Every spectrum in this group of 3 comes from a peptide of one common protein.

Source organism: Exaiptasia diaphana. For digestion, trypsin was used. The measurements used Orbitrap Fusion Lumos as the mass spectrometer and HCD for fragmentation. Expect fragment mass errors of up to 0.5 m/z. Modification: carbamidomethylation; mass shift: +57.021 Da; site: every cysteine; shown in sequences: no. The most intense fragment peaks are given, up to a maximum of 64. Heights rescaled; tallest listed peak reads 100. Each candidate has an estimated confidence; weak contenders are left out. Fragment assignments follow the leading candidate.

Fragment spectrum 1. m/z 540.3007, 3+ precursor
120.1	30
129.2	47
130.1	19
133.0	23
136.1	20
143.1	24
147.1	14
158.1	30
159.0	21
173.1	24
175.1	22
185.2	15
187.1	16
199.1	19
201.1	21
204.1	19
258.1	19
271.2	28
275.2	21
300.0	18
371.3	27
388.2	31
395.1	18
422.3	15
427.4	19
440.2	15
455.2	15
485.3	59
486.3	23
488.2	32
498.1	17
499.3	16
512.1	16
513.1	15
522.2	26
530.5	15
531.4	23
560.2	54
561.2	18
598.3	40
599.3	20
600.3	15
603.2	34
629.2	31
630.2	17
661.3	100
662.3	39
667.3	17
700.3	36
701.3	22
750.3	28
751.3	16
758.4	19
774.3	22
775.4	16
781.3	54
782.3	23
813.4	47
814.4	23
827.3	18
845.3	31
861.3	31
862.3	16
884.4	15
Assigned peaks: 147.1: y1 +K, 204.1: y2 +G, 275.2: y3 +A, 388.2: y4 +L, 560.2: y6 +GD, 661.3: y7 +T, 774.3: y8 +L, 861.3: y9 +S, 485.3: b5, 598.3: b6 +L, 758.4: b7 +C, 845.3: b8 +S, 530.5: b10 2+ +LT, 258.1: y3-NH3, 486.3: b5 isotope, 561.2: y6 isotope, 599.3: b6 isotope, 662.3: y7 isotope, 862.3: y9 isotope
Peptide: KVTGVLCSLTGDLAGK
ID confidence: high
Alternative assignments: none found

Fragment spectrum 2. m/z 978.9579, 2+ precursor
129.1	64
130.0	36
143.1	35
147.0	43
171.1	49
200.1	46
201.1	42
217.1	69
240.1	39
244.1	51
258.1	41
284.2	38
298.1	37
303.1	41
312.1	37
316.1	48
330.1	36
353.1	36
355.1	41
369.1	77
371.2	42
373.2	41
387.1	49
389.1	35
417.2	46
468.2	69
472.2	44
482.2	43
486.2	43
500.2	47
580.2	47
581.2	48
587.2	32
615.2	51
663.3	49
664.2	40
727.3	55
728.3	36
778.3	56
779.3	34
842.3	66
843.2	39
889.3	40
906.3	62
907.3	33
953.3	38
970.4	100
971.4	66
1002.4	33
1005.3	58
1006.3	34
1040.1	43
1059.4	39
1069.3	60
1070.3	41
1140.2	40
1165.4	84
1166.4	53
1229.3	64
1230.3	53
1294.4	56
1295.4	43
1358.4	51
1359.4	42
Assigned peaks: 147.0: y1 +K, 303.1: y3 +GV, 417.2: y4 +N, 580.2: y5 +Y, 727.3: y6 +M[+15.9949], 842.3: y7 +D, 970.4: y8 +Q, 1069.3: y9 +V, 1229.3: y10 +C, 615.2: y10 2+, 1358.4: y11 +E, 171.1: b2 +LG, 284.2: b3 +L, 371.2: b4 +S, 500.2: b5 +E, 353.1: b4-H2O, 482.2: b5-H2O, 581.2: b6-H2O, 143.1: a2, 843.2: y7 isotope, 971.4: y8 isotope, 1070.3: y9 isotope, 1230.3: y10 isotope, 1359.4: y11 isotope
Peptide: LGLSEVECVQDM[+15.9949]YNGVK
ID confidence: high
Alternative assignments: none found

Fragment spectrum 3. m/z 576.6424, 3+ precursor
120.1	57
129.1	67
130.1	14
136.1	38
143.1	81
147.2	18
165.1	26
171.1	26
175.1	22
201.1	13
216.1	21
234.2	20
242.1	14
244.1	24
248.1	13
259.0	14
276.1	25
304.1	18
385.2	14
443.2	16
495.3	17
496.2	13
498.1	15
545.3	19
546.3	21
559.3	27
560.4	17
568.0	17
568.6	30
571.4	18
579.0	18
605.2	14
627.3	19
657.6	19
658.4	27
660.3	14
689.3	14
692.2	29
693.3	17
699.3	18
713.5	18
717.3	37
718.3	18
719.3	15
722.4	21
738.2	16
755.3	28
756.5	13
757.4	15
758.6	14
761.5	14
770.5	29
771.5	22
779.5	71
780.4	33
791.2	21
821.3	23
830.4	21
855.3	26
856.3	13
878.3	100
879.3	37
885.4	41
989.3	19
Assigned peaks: 147.2: y1 +K, 248.1: y2 +T, 385.2: y3 +H, 660.3: y5 +FQ, 717.3: y6 +G, 830.4: y7 +L, 722.4: y12 2+, 779.5: y13 2+ +N, 171.1: b2 +AV, 129.1: y1-H2O, 495.3: y4-H2O, 699.3: y6-H2O, 143.1: a2, 770.5: b7 or y13-H2O 2+, 120.1: imm(F), 718.3: y6 isotope
Peptide: AVNEIDKQLGFQHTK
ID confidence: high
Alternative assignments: none found

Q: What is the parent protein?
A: Arginine kinase (A0A913WVJ4).

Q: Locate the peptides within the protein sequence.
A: AVNEIDKQLGFQHTK (253-267), LGLSEVECVQDMYNGVK (337-353), KVTGVLCSLTGDLAGK (507-522).

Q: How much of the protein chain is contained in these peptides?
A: They cover 48 of 713 residues (7%).